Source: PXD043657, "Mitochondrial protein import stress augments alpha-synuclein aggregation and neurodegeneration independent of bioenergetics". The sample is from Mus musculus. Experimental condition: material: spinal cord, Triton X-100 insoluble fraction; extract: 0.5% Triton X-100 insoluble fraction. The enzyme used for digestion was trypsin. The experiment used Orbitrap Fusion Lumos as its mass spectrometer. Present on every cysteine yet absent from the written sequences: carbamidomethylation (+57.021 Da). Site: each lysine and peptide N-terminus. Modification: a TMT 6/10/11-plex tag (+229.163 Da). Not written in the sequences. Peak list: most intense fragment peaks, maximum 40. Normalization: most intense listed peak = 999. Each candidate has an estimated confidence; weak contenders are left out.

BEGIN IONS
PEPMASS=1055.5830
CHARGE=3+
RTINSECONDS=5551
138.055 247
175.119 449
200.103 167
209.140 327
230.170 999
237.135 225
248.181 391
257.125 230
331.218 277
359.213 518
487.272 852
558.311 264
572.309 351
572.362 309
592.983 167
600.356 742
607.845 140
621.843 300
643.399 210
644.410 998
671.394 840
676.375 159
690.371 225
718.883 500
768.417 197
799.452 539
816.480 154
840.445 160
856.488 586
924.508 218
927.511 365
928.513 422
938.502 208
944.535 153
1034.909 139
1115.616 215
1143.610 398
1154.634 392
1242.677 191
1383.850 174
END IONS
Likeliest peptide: EQLAQQQVHVEM[Oxidation]DVAKPDLTAALR
Estimated confidence: very likely, 90%
Could also be: none in contention
Modifications: oxidation on M12
Backbone bonds with an ion: 11 of 23
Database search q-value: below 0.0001
Order not fixed by the main ion series: Q7-V8, H9-D13, V14-K16, P17-D18, L19-L23
Fragment matches: 175.12: y1 | 200.10: internal-AQ | 209.14: internal-VH-CO | 230.17: intact tag | 237.14: internal-VH | 257.13: internal-QQ | 331.22: a1 | 359.21: b1 | 487.27: b2 | 572.36: a3 | 600.36: b3 | 643.40: a4 | 644.41: y6 | 671.39: b4 | 799.45: b5 | 856.49: y8 | 927.51: b6 | 928.51: y15-H2O²⁺ | 1154.63: b8 | 1383.85: y11